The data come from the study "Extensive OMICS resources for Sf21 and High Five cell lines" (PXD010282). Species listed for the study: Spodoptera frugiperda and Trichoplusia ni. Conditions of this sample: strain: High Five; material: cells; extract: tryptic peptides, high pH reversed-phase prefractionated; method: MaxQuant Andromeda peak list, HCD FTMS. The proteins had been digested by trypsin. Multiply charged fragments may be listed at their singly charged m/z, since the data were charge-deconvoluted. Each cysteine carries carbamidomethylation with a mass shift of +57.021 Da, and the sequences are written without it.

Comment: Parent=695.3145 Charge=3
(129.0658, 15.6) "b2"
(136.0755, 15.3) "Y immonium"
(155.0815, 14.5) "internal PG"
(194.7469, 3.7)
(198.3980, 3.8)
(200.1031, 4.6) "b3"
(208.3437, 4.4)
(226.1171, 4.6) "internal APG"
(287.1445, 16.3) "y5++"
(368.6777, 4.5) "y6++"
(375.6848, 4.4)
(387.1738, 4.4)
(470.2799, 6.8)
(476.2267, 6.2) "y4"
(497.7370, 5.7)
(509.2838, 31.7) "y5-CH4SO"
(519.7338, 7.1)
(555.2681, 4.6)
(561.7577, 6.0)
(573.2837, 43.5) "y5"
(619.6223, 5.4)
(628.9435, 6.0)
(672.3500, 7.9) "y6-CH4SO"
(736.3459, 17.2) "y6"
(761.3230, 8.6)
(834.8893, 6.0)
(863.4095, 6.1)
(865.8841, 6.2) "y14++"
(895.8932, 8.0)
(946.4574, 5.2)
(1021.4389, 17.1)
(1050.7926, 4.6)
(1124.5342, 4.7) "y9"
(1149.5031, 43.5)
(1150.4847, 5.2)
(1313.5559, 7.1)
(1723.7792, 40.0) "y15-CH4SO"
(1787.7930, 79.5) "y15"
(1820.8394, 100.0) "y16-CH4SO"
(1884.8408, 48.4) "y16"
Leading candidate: GAAPGGYDRDPYQYPPM[Oxidation]GR 0.90
Mods: oxidation on M17 | Mass error: -0.0 ppm | Share of listed intensity explained: 73% | Cleavages seen: 8 of 18 | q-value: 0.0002 | Stretches of unproven order: G1-A2, G6-D10, P11-Q13, P16-R19